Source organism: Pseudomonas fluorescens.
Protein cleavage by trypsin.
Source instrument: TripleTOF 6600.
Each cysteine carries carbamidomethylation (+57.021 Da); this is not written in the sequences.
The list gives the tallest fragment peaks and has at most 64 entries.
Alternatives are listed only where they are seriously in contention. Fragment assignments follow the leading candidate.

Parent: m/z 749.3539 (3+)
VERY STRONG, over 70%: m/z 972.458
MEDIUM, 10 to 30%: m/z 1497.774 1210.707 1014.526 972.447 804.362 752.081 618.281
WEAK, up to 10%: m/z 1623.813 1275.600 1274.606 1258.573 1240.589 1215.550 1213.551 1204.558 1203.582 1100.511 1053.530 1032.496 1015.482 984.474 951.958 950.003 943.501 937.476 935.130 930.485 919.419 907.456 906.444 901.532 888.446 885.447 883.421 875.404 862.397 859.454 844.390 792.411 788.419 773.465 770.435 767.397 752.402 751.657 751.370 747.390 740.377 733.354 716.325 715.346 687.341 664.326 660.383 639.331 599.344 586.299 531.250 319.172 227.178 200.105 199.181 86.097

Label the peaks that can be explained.
86.097 [immonium L/I], 319.172 [y(3)], 531.250 [y(5)], 618.281 [y(6)], 664.326 [y(13)(2+)], 715.346 [b(6)-H2O], 716.325 [b(6)-NH3], 733.354 [b(6)], 804.362 [y(7)], 844.390 [b(7)-H2O], 862.397 [b(7)], 875.404 [y(8)], 919.419 [b(8)], 972.458 [y(9)], 1015.482 [b(9)-NH3], 1032.496 [b(9)], 1100.511 [y(11)], 1203.582 [b(11)], 1274.606 [b(12)]

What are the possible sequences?
  EQITNFEGLNGAPAWSPDGSR (confidence 0.99)

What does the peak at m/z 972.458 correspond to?
m/z 972.458: y(9), the last 9 residues (PAWSPDGSR), charge 1+.

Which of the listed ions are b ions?
b6, b7, b8, b9, b11 and b12.

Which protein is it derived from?
Tol-Pal system protein TolB (tolB, C3JYS2), residues 237 to 257.